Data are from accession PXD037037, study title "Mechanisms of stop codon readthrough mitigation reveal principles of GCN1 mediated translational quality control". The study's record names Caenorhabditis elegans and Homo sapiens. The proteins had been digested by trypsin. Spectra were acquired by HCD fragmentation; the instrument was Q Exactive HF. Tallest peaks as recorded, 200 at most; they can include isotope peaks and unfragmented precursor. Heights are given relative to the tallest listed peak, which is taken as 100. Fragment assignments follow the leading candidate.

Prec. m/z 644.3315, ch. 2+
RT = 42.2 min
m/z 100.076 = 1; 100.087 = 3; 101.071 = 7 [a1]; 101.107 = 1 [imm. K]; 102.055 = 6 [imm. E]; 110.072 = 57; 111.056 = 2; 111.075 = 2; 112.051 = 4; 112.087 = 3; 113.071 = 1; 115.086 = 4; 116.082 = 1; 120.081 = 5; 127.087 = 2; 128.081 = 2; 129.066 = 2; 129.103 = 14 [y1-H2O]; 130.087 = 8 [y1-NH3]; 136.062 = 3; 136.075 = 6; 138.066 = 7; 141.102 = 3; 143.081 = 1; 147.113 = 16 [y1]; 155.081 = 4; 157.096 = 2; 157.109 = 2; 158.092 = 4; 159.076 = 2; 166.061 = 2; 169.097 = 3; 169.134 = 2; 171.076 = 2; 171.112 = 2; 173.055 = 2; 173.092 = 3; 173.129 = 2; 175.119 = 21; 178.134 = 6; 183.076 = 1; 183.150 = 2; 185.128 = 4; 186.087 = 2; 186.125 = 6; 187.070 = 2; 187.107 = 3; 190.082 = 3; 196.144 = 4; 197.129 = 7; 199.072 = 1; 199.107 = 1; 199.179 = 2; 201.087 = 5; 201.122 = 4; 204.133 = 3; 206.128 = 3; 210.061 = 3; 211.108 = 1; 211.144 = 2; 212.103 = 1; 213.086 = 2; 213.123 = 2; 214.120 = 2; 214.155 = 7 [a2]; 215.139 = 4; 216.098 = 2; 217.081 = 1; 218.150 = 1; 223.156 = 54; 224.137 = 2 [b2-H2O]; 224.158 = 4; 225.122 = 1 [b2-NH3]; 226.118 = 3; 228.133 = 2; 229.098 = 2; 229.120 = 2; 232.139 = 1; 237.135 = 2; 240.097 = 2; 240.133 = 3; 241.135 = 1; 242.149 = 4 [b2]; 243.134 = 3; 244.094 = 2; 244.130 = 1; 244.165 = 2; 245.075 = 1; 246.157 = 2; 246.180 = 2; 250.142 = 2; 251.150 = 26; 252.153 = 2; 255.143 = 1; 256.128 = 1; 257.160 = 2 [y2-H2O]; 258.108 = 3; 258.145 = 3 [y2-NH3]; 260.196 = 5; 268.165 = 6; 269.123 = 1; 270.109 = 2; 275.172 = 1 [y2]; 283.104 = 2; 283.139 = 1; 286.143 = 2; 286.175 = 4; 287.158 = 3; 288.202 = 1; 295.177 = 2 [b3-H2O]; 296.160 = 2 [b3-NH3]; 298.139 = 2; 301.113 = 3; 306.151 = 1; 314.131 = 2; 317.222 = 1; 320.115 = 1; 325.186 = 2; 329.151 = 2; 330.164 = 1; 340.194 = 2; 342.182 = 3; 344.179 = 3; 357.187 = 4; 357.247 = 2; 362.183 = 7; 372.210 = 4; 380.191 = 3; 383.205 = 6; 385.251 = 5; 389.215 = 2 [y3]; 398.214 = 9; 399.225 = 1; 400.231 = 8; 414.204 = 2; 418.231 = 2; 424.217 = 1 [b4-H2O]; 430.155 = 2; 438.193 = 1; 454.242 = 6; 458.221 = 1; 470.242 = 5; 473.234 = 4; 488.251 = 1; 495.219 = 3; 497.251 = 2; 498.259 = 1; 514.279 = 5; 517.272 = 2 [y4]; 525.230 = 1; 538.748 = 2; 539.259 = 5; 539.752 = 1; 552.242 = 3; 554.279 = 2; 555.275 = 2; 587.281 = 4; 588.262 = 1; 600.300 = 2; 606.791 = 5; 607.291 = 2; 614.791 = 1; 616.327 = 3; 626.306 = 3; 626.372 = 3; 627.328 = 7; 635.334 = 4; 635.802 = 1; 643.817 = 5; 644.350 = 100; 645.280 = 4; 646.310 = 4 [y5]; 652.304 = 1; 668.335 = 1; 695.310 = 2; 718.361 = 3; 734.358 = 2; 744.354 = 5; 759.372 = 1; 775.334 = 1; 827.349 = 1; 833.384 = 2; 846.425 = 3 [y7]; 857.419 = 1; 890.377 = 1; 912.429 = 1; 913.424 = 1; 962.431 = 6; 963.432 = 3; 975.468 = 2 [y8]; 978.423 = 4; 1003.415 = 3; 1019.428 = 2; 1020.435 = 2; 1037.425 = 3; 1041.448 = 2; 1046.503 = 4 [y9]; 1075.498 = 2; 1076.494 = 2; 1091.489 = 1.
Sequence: QLAESLEQNQK (90%)
Mods: none; Formula: C53H90N16O21; Theoretical neutral mass: 1286.6466 Da; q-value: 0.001; Taxon: Caenorhabditis elegans; Residues the ladder does not order: Q1-L2, S5-L6